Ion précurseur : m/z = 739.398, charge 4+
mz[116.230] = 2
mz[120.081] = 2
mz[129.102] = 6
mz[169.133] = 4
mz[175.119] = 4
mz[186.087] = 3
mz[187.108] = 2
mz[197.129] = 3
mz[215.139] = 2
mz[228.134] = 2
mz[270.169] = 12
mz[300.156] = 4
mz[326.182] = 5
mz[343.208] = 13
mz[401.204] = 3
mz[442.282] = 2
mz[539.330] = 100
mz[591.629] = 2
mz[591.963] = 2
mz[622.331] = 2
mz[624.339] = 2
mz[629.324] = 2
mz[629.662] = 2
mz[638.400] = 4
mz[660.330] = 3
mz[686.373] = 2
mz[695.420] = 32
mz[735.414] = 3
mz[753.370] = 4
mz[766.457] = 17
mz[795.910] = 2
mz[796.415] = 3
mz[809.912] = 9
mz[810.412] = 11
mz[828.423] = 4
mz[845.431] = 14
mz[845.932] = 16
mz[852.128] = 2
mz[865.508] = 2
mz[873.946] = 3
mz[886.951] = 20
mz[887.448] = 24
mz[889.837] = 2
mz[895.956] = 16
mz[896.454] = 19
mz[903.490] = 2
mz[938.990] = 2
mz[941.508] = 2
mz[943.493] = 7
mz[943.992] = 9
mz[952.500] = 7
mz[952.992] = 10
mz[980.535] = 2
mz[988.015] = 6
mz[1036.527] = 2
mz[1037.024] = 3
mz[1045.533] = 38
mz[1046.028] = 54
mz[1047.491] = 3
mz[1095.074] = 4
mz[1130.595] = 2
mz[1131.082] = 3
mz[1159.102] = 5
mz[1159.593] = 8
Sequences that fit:
  GQVSLHLGQFHDWLATLADVAGVPVPAR (confidence 99%)
Mods: none
Observed mass: 2953.563 Da
Order not fixed by the main ion series: G1-Q2, V3-H6, G8-D12, P26-A27
Peak assignments: 175.119: y1; 343.208: y3; 442.282: y4; 539.330: y5; 270.169: y5^2; 638.400: y6; 695.420: y7; 766.457: y8; 186.087: b2; 622.331: b6; 735.414: b7; 660.330: b12^2; 753.370: b13^2; 809.912: b14^2; 845.431: b15^2; 895.956: b16^2; 952.500: b17^2; 988.015: b18^2; 1045.533: b19^2; 1095.074: b20^2; 1130.595: b21^2; 1159.102: b22^2; 326.182: y3-17; 886.951: b16-18^2; 887.448: b16-17^2; 943.493: b17-18^2; 943.992: b17-17^2; 1036.527: b19-18^2; 1037.024: b19-17^2; 169.133: int VP-28; 187.108: int VS; 197.129: int VP; 215.139: int TL; 228.134: int QV; 300.156: int LAD; 401.204: int TLAD; 120.081: imm. F; 810.412: b14^2 iso1; 845.932: b15^2 iso1; 896.454: b16^2 iso1; 1046.028: b19^2 iso1

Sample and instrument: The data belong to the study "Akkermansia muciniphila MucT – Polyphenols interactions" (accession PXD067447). Sample species: Akkermansia muciniphila ATCC BAA-835. Recorded for this sample: strain: MucT (ATCC BAA-835); material: cells; medium: basal medium; treatment: vehicle control; time: 21 h. For digestion, trypsin was used. MS instrument: Orbitrap Exploris 480 | fragmentation: HCD.